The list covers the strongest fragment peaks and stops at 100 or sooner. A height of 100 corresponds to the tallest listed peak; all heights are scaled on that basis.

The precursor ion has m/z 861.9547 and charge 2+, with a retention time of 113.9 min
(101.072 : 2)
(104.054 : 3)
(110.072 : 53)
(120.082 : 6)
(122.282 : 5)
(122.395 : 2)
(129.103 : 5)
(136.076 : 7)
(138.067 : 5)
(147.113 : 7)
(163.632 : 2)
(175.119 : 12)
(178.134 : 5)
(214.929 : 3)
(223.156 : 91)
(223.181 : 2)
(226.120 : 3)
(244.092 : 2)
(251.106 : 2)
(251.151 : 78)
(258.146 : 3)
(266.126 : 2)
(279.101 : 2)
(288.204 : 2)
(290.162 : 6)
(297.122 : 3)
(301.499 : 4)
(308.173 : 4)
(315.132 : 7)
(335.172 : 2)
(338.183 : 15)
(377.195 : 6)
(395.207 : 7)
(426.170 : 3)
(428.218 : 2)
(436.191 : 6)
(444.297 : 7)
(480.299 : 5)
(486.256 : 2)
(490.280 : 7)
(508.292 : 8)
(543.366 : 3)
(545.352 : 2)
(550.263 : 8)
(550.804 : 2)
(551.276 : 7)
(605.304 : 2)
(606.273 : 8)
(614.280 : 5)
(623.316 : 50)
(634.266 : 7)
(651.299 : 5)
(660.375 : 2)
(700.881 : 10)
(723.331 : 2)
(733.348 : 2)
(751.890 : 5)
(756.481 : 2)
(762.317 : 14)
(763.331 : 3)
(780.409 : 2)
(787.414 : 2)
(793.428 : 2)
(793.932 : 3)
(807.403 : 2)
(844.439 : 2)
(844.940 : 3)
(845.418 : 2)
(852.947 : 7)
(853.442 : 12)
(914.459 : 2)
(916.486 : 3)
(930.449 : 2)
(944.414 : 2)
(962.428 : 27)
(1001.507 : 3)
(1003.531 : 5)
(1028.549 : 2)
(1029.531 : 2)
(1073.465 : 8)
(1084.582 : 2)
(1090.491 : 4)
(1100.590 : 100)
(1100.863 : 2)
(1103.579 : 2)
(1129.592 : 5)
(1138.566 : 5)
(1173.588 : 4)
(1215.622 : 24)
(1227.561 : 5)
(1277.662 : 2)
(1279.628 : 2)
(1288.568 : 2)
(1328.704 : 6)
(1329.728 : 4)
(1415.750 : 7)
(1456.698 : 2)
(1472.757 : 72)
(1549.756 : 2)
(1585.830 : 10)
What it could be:
1) HIGSIDPSC(cam)NVVGVIR, high
Monoisotopic mass: 1721.8883 Da | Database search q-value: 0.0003 | Observed mass: 1721.895 Da
Peak annotations:
110.072,imm. H
175.119,y1
223.156,a2
251.151,b2
258.146,int. IGS
288.204,y2
290.162,b3-H2O
308.173,b3
377.195,b4-H2O
395.207,b4
444.297,y4
480.299,a5
490.280,b5-H2O
508.292,b5
543.366,y5
550.804,y10++
605.304,b6-H2O
623.316,b6
756.481,y7
793.428,y15++
793.932,y15++ isotope
807.403,b8
852.947,p-H2O++
853.442,p-NH3++
1003.531,y9
1100.590,y10
1215.622,y11
1279.628,b12
1328.704,y12
1415.750,y13
1472.757,y14
1585.830,y15

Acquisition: The sample: organism: Gallus gallus; fraction: high-pH fraction 7. The proteins had been digested by trypsin. The measurements used Q Exactive as the mass spectrometer and HCD for fragmentation.